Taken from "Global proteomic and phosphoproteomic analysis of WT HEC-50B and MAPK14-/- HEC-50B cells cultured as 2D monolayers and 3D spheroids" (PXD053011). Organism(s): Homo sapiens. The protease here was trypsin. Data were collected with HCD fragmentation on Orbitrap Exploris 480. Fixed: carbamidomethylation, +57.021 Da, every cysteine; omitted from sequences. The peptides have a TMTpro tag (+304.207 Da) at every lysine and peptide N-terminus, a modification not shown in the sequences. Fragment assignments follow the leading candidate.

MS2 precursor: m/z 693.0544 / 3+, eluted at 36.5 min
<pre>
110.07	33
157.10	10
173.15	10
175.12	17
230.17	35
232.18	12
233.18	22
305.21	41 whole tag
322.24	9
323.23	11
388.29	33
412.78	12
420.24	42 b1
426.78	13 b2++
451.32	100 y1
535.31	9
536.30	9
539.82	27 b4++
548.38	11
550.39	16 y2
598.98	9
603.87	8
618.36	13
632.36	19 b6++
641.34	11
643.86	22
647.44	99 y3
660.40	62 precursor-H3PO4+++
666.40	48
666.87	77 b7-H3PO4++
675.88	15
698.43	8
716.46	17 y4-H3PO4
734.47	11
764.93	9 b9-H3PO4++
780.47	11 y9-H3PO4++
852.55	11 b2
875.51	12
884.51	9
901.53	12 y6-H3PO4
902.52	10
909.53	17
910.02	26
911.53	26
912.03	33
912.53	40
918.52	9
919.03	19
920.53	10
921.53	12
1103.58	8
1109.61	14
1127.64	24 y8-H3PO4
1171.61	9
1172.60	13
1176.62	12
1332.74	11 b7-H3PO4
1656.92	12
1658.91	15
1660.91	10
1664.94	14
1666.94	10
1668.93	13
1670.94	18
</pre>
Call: DKPEGQS[Phospho]PVK
ID confidence: confident, 99%
Molecular formula: C70[13C]21H153N16[15N]6O29P | Matched intensity: 44% | Bonds covered: 7 of 9 | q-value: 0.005 | Termini: one end was not made by the enzyme | Residues whose order the peaks leave open: P3-E4, G5-Q6